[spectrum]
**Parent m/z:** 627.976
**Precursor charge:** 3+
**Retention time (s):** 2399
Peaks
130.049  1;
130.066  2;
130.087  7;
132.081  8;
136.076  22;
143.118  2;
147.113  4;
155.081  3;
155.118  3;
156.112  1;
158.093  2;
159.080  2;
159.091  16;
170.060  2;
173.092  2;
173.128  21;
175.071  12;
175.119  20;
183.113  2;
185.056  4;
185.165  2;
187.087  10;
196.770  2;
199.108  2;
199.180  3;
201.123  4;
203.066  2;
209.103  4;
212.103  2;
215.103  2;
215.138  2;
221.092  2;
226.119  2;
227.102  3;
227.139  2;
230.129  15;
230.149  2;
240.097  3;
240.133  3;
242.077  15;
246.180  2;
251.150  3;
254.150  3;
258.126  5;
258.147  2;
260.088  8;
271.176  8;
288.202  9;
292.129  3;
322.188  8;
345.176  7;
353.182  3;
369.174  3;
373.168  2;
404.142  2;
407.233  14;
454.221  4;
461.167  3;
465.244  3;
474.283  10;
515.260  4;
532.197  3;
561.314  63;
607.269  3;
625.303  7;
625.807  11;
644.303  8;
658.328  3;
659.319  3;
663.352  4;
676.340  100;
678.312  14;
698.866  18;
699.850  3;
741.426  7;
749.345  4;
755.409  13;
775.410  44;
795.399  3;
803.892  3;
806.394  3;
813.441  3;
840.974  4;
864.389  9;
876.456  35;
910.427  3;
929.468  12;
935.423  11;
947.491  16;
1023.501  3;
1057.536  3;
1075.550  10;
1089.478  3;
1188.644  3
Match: AWKEQ(deam)YGAATVDSWLR
Confidence: 98%
Modifications: deamidation on Q5; Elemental formula: C86H124N22O26; Matched intensity: 63%; Observed mass: 1880.906 Da; Residues whose order the peaks leave open: A1-W2, K3-E4
Peaks accounted for: y5 676.340 | y4 561.314 | y6 775.410 | y7 876.456 | immonium Y 136.076 | TV-CO internal 173.128 | y1 175.119 | immonium W 159.091 | y8 947.491 | a2 230.129 | DS-CO internal 175.071 | b8 935.423 | y3 474.283 | y10 1075.550 | y2 288.202 | b7 864.389 | y2-NH3 271.176 | b5 644.303 | b2 258.126 | b4 515.260 | TV internal 201.123 | DS-H2O internal 185.056 | y14-H2O^2 803.892 | YGA internal 292.129 | y5-H2O 658.328 | AT-H2O internal 155.081 | y10-H2O 1057.536 | y8-H2O^2 465.244 | y5-NH3 659.319 | AT internal 173.092 | VD internal 215.103 | DS internal 203.066 | YG internal 221.092 | y1-NH3 158.093 | TV-H2O internal 183.113

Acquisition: The proteins were cleaved with trypsin. Mass spectrometer used: Q Exactive.